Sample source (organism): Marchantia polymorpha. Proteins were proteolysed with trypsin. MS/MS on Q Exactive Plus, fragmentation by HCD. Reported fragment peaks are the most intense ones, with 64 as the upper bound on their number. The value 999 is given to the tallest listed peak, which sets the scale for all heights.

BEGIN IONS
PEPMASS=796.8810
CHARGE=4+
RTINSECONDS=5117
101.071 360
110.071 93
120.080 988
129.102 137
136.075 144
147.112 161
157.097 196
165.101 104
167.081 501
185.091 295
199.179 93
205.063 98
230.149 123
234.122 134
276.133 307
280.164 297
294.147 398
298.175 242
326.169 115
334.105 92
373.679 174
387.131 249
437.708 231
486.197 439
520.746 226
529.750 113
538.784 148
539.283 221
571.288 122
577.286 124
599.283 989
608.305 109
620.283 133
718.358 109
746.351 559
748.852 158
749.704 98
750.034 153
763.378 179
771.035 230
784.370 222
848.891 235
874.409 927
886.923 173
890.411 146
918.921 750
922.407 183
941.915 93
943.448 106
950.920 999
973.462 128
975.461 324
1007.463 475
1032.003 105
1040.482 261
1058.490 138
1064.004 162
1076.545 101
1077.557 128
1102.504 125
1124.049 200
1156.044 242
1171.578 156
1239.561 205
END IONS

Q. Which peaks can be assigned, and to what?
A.
101.071	Imm-Q
110.071	Imm-H
120.080	Imm-F
129.102	y1-H2O
136.075	Imm-Y
147.112	y1
157.097	PS-CO internal
167.081	PS-H2O internal
185.091	PS internal
205.063	GM[Oxidation] internal
230.149	y2-CH4SO
276.133	FQ internal
280.164	PSL-H2O internal
294.147	y2
298.175	PSL internal
326.169	PEV internal
334.105	GM[Oxidation]E internal
387.131	b3
486.197	b4
571.288	a5
599.283	b5
608.305	y5
620.283	y10++
718.358	a6
746.351	b6
748.852	y13++
771.035	y21+++
784.370	y14++
848.891	y15++
874.409	b7
890.411	y16-CH4SO++
918.921	y17-CH4SO++
922.407	y16++
941.915	y17-H2O++
950.920	y17++
973.462	y8
975.461	y18-CH4SO++
1007.463	y18++
1032.003	y19-CH4SO++
1040.482	b9-H2O
1058.490	b9
1064.004	y19++
1102.504	y9
1124.049	y21-CH4SO++
1156.044	y21++
1171.578	b10
1239.561	y10

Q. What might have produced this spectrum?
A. C[Carbamidomethyl]PEVLFQPSLIGM[Oxidation]EASGIHETTYNSIM[Oxidation]K (prob. 0.85); or PC[Carbamidomethyl]EVLFQPSLIGM[Oxidation]EASGIHETTYNSIM[Oxidation]K (prob. 0.10)

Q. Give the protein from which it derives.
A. Actin (AXG93_763s1220, A0A176WPP5), residues 337 to 364; it is shared, with other genes numbering 2.